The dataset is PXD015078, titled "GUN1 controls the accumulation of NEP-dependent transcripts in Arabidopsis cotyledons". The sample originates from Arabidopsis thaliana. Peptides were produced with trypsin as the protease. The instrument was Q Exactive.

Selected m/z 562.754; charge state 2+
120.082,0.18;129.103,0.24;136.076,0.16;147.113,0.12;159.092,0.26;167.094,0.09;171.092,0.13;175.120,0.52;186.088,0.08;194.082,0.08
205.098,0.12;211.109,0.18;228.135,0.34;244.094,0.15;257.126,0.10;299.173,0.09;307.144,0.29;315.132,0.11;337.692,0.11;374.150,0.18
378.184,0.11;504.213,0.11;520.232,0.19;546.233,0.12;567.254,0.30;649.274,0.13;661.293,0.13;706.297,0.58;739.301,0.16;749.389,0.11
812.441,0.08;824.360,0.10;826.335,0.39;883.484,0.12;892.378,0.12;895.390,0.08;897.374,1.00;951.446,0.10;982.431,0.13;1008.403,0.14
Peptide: VQASGDYNDR
Probability correct: 0.99
Modifications: none
Molecular formula: C45H69N15O19
Measured neutral mass: 1123.493 Da
Residues whose order the peaks leave open: V1-Q2, G5-D6, Y7-D9
Fragment matches:
136.076 imm(Y)
175.120 y1
211.109 b2-NH3
228.135 b2
299.173 b3
504.213 y9-H2O(2+)
567.254 y4
739.301 y6
826.335 y7
897.374 y8
1008.403 y9-NH3